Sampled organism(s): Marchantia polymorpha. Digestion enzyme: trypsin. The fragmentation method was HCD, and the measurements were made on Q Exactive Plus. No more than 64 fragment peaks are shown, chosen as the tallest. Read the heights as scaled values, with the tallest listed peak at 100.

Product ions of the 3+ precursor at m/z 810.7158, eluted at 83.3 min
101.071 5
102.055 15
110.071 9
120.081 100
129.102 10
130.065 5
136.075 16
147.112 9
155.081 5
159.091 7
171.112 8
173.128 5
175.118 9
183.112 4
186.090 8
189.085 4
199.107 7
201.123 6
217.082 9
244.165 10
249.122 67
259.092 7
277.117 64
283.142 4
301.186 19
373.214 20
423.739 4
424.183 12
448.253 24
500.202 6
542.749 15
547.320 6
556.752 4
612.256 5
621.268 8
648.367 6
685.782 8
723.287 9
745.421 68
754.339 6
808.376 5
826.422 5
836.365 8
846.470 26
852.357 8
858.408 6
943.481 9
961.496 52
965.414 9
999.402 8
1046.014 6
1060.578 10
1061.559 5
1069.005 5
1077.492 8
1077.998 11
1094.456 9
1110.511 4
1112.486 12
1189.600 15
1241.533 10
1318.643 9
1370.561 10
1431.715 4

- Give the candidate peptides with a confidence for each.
  FEFYQHM[Oxidation]IEEVDTPTVFGPK - confident

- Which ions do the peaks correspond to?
  101.07 Q immonium, 102.06 E immonium, 110.07 H immonium, 120.08 F immonium, 129.10 y1-18, 136.08 Y immonium, 147.11 y1, 155.08 int(GP), 171.11 int(TP-28), 173.13 int(TV-28), 183.11 int(TV-18), 189.09 int(DT-28), 199.11 int(TP), 201.12 int(TV), 217.08 int(DT), 244.17 y2, 249.12 a2, 259.09 int(EE), 277.12 b2, 301.19 y3, 373.21 y7^2+, 423.74 y8^2+, 424.18 b3, 448.25 y4, 500.20 b7^2+, 547.32 y5, 556.75 b8^2+, 612.26 b9-18^2+, 621.27 b9^2+, 648.37 y6, 685.78 b10^2+, 745.42 y7, 826.42 y15-64^2+, 846.47 y8, 852.36 b6, 858.41 y15^2+, 943.48 y9-18, 961.50 y9, 999.40 b7, 1060.58 y10, 1069.01 y18-17^2+, 1094.46 b8-18, 1112.49 b8, 1189.60 y11, 1241.53 b9, 1318.64 y12, 1370.56 b10, 1431.72 y13

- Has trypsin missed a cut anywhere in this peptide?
  Zero missed sites.

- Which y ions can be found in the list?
  y1, y2, y3, y4, y5, y6, y7, y8, y9, y10, y11, y12, y13 and y15.

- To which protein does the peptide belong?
  Dirigent protein (AXG93_136s1220, A0A176W504), residues 28 to 47; it is shared, with other genes numbering 1.

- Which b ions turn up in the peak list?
  b2, b3, b6, b7, b8, b9 and b10.